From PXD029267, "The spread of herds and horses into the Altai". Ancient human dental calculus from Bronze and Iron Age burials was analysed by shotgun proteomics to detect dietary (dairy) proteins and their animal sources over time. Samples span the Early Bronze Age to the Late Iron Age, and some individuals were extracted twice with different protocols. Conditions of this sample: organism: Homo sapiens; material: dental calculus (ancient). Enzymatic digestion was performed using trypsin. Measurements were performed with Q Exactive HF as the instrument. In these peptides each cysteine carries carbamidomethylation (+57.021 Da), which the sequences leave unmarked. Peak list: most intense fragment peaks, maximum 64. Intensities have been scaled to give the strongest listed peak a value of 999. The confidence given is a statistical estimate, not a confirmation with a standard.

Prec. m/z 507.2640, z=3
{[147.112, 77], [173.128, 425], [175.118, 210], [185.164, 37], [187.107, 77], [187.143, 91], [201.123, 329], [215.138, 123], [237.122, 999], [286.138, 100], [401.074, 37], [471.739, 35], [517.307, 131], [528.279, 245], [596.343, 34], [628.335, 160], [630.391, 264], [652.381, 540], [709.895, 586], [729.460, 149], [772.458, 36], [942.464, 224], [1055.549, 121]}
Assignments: none
Possible identities: no peptide assigned